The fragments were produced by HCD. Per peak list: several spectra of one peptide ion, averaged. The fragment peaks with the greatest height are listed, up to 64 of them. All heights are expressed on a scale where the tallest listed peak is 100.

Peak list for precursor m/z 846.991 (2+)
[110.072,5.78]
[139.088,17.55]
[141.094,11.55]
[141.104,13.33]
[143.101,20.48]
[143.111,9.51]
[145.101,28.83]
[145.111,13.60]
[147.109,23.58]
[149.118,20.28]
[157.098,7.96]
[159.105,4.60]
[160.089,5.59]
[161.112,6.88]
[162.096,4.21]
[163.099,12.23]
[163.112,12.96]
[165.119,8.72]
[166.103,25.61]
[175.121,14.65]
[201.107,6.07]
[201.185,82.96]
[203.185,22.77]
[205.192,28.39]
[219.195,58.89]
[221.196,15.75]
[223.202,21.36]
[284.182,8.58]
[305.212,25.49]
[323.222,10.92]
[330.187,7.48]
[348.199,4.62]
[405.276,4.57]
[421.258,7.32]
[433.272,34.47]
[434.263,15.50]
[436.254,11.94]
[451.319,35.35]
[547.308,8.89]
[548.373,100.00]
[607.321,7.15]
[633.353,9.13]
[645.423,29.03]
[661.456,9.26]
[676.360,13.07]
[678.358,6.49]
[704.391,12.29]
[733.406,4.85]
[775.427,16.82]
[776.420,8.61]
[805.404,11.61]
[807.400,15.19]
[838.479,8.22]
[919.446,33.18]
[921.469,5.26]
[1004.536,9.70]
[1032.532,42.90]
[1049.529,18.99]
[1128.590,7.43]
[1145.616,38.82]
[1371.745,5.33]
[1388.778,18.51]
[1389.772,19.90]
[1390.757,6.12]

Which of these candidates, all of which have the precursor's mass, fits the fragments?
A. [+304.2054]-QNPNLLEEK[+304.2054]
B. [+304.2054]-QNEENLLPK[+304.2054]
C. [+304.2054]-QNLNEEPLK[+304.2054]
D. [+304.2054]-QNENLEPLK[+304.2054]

Best fit: B
Series b and y, matched ions: 3 for A, 9 for B, 5 for C and 6 for D.

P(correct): 99%
Fragment assignments: y2 548.373 | b6 1032.532 | b7 1145.616 | y1 451.319 | b1 433.272 | b5 919.446 | whole tag 305.212 | b3 676.360 | b4 805.404 | a6 1004.536 | y3 661.456 | parent-NH3++ 838.479 | b7-NH3 1128.590 | a1 405.276